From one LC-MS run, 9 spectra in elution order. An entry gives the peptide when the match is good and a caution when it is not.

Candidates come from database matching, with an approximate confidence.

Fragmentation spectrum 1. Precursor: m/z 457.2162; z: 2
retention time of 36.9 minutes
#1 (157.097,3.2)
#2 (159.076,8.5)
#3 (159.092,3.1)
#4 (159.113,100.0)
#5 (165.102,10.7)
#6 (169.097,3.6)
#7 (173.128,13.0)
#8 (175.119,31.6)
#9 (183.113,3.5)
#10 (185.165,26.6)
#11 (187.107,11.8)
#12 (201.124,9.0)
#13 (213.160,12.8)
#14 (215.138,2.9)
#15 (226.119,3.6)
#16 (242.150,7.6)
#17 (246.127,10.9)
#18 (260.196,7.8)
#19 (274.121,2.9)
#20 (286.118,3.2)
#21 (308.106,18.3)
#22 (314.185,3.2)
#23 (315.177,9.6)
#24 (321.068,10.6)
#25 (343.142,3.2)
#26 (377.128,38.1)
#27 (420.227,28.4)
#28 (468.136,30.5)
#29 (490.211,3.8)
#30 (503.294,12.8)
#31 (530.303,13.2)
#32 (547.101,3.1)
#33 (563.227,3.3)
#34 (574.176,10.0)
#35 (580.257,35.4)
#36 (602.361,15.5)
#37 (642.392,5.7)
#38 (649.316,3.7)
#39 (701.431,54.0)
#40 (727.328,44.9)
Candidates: {"SVFC[Carbamidomethyl]C[Carbamidomethyl]LK": 0.80}
What each peak is: a2 = 159.11; b2-H2O = 169.10; b2 = 187.11; y2 = 260.20; y3 = 420.23; FC[Carbamidomethyl]C[Carbamidomethyl] internal = 468.14; y4-NH3 = 563.23; y4 = 580.26; y5 = 727.33

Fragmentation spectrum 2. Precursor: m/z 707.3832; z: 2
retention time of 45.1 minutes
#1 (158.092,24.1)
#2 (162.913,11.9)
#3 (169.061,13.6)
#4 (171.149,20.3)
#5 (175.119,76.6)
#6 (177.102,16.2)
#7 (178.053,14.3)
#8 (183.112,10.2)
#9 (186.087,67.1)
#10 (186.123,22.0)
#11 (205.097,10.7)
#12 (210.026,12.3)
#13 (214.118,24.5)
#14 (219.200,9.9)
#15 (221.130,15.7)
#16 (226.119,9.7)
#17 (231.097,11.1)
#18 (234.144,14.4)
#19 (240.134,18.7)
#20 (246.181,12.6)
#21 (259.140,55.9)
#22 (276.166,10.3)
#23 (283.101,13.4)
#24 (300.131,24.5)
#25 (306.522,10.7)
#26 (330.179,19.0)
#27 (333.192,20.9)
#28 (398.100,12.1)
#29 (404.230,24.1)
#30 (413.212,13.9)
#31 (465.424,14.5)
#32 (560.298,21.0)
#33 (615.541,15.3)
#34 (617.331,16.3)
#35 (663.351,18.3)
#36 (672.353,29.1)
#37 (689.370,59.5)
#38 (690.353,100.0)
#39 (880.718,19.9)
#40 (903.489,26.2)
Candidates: unassigned

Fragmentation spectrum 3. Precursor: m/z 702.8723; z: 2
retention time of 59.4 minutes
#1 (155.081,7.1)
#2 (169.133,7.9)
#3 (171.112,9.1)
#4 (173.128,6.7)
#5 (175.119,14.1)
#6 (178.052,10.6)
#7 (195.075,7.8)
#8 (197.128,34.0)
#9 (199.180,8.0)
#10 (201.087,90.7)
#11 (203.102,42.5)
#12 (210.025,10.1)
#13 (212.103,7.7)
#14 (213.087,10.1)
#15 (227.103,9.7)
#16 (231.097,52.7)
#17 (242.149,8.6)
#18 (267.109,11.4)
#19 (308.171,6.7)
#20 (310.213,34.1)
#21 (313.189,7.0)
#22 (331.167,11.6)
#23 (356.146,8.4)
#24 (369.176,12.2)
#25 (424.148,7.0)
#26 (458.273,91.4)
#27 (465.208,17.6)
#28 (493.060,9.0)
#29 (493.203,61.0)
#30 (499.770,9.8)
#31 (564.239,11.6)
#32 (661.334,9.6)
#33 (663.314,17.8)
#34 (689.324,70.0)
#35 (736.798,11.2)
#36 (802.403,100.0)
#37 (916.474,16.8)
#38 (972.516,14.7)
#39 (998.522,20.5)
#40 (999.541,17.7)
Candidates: not identified

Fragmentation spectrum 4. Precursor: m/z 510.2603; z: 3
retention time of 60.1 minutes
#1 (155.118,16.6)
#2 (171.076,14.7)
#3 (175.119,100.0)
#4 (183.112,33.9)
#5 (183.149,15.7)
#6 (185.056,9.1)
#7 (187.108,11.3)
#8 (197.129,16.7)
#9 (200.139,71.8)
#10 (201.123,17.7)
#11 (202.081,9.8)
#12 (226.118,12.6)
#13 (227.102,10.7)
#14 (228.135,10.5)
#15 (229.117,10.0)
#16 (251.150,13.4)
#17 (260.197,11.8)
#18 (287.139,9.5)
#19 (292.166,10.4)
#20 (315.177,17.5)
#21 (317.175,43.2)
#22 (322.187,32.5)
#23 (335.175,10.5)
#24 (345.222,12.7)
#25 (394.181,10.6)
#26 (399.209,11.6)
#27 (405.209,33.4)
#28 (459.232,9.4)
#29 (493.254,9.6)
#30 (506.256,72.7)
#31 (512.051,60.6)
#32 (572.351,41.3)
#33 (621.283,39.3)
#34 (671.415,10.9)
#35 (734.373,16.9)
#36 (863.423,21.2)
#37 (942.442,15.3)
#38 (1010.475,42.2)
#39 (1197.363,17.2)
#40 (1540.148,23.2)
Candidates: {"NLYKFELDTTER": 0.99}
Modifications: none
Calculated monoisotopic mass: 1527.7569 Da
Error: +1.4 ppm
Intensity explained: 45%
What each peak is: y1 = 175.12; a2 = 200.14; LD-CO internal = 201.12; b2 = 228.14; LD internal = 229.12; y2-NH3 = 287.14; YK internal = 292.17; y3 = 405.21; y4 = 506.26; y5 = 621.28; y6 = 734.37; y8 = 1010.48

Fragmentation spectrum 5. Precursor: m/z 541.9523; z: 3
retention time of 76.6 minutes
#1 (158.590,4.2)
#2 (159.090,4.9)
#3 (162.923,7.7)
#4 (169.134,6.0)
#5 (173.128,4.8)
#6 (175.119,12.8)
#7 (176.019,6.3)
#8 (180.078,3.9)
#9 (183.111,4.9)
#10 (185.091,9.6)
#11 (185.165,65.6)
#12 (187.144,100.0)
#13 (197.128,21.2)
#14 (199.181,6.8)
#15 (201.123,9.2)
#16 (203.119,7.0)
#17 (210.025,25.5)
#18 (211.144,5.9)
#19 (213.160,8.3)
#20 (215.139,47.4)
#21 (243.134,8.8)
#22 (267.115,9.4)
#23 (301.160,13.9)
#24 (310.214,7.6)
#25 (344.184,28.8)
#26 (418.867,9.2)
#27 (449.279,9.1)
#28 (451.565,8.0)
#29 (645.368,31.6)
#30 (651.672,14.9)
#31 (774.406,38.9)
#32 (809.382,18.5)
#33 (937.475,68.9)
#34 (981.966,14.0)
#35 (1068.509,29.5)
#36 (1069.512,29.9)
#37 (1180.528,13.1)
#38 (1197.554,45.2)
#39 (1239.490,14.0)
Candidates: {"VLTLEMYENLRDK": 0.98}
Modifications: none
Calculated monoisotopic mass: 1622.8338 Da
Error: +0.8 ppm
Intensity explained: 46%
What each peak is: a2 = 185.17; b2 = 213.16; TLE internal = 344.18; y5 = 645.37; y6 = 774.41; y7 = 937.48; y8 = 1068.51; y8 isotope = 1069.51; y9-NH3 = 1180.53; y9 = 1197.55

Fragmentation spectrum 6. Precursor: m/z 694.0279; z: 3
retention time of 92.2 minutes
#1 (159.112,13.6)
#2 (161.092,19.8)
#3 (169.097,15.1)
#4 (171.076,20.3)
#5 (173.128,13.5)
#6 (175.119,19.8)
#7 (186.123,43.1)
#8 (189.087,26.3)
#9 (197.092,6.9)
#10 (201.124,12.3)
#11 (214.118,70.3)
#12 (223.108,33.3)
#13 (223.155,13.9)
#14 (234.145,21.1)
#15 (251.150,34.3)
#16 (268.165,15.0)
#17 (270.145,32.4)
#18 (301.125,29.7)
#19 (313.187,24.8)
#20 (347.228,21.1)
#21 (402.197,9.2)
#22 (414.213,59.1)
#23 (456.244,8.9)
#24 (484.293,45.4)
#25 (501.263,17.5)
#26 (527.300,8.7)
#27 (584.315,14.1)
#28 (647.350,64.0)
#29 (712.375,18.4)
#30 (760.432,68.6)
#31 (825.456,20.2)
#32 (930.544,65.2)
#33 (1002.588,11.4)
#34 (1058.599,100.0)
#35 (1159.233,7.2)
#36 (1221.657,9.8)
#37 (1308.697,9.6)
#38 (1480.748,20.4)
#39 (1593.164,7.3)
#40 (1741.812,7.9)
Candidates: {"TSVNVIGDSYGAGIVYHLSK": 0.90}
Modifications: none
Calculated monoisotopic mass: 2079.0637 Da
Error: -0.9 ppm
Intensity explained: 30%
What each peak is: a2 = 161.09; b2-H2O = 171.08; b2 = 189.09; y2 = 234.15; b3-H2O = 270.15; VNV internal = 313.19; y3 = 347.23; b4 = 402.20; YHL internal = 414.21; b5 = 501.26; y5 = 647.35

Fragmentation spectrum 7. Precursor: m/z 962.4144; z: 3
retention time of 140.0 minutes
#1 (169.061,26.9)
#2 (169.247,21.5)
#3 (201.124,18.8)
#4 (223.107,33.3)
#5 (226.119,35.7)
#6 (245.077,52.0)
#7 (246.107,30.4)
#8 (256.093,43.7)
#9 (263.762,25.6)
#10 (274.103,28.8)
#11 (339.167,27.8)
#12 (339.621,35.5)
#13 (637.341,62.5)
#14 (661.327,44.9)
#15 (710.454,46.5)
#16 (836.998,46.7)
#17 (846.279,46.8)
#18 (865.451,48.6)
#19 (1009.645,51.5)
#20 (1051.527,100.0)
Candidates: {"[Acetyl]-SGSYDESAVTDEAMDSFWEVGNYKR": 0.60}
What each peak is: b2-H2O = 169.06; VT internal = 201.12; DE internal = 245.08; a3 = 246.11; b3-H2O = 256.09; b3 = 274.10; y5 = 637.34; y7 = 865.45; y8 = 1051.53

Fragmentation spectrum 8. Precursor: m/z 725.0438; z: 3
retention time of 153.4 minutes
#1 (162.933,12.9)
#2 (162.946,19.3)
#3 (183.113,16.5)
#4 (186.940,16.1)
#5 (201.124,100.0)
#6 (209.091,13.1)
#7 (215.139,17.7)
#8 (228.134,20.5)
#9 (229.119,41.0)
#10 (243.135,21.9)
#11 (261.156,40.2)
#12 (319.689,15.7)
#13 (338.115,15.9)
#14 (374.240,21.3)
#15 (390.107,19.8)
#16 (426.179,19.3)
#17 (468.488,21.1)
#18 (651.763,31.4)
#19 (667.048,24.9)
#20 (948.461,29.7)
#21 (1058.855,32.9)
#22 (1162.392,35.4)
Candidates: no confident match

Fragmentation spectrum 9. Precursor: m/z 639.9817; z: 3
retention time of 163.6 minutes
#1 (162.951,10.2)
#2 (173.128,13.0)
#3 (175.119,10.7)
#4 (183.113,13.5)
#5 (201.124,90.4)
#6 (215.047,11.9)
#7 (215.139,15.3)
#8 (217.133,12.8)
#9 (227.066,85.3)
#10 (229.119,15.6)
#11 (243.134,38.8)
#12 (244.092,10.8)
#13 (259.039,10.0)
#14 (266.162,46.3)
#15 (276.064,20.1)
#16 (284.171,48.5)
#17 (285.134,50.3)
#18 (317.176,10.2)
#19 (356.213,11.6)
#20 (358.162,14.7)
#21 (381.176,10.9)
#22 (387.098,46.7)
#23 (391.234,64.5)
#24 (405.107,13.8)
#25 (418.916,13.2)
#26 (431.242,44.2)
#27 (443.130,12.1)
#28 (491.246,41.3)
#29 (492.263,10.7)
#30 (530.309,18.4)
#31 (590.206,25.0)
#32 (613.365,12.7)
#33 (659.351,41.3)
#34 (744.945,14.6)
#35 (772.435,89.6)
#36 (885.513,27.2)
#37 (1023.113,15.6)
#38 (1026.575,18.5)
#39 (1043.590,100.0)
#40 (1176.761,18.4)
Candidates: no reliable match

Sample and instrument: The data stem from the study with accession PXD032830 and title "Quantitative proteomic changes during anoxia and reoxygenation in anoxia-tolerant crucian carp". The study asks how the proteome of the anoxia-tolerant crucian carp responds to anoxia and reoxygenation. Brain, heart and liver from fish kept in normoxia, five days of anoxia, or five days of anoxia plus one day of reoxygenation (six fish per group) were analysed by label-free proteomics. Recorded for this sample: organism: Carassius carassius. Protease: trypsin. Which instrument? Q Exactive.